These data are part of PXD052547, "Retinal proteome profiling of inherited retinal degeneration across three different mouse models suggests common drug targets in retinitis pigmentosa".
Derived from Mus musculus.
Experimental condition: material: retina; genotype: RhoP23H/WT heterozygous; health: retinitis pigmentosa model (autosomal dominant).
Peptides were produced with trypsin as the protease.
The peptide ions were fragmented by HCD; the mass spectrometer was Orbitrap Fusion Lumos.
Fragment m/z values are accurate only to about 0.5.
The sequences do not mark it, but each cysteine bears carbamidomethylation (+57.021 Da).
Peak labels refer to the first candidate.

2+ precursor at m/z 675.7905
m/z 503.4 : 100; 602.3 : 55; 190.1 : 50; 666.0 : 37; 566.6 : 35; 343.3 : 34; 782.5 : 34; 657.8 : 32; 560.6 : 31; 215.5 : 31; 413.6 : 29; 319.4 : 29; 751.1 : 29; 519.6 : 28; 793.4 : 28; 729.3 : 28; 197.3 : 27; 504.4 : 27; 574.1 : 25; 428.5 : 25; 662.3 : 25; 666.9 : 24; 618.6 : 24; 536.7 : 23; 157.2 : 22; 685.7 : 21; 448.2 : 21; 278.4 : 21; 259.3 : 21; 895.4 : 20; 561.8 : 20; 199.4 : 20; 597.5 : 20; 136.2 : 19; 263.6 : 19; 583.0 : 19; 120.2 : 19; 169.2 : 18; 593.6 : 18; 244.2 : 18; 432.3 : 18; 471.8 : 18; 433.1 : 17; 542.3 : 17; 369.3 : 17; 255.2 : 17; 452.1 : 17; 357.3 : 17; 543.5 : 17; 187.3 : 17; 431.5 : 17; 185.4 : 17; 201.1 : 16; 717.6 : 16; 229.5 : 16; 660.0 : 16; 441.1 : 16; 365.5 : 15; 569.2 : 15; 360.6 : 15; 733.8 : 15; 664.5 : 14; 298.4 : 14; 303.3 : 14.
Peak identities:
ion	m/z
y2+ +MK	278.4
y4+ +PQ	503.4
y5+ +V	602.3
y6+ +D	717.6
b1+ +[Acetyl]-M[Oxidation]	190.1
b3+ +EE	448.2
y4+ isotope	504.4
Interpretation: [Acetyl]-M[Oxidation]EEWDVPQMK (prob. 98%)
Chemical formula: C58H87N13O20S2 | Calculated mass: 1349.5632 Da | Matched intensity: 19% | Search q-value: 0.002 | From protein: Guanine nucleotide-binding protein G(I)/G(S)/G(O) subunit gamma-13 (Gng13, Q9JMF3) | Observed mass: 1349.566 Da | Residues whose order the peaks leave open: P7-Q8, M9-K10